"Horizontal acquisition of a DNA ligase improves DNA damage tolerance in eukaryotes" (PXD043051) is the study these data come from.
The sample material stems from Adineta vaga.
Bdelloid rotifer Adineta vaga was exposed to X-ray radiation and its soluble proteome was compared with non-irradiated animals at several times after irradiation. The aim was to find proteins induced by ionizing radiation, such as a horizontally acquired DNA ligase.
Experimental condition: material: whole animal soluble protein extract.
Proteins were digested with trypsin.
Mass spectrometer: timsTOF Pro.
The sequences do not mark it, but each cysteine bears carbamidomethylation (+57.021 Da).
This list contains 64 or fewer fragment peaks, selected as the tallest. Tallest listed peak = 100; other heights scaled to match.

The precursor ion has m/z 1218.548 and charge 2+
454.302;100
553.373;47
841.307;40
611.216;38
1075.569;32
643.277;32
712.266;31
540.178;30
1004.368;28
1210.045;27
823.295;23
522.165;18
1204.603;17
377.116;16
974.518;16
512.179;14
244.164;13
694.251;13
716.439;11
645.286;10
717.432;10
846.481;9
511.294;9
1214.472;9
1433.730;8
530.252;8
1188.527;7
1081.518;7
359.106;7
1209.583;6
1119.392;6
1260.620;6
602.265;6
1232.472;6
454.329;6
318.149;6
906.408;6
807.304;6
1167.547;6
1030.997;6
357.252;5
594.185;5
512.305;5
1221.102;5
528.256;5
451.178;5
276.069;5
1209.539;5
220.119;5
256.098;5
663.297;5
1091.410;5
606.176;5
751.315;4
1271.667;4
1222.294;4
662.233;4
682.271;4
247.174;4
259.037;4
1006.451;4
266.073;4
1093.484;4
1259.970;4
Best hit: CDTYATEYDLETEEYVPLPK
Match confidence: 99%
Mods: only the fixed ones
Monoisotopic mass: 2435.0726 Da
Matched intensity: 68%
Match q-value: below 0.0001
Marked peaks:
| m/z | ion |
|---|---|
| 244.164 | y2 +PK |
| 357.252 | y3 +L |
| 454.302 | y4 +P |
| 553.373 | y5 +V |
| 716.439 | y6 +Y |
| 974.518 | y8 +EE |
| 1075.569 | y9 +T |
| 1204.603 | y10 +E |
| 276.069 | b2 +CD |
| 377.116 | b3 +T |
| 540.178 | b4 +Y |
| 611.216 | b5 +A |
| 712.266 | b6 +T |
| 841.307 | b7 +E |
| 1004.368 | b8 +Y |
| 1119.392 | b9 +D |
| 1232.472 | b10 +L |
| 359.106 | b3-H2O |
| 522.165 | b4-H2O |
| 694.251 | b6-H2O |
| 823.295 | b7-H2O |
| 1214.472 | b10-H2O |
| 1091.410 | a9 |
| 1209.539 | parent-H2O++ |
| 1210.045 | parent-NH3++ |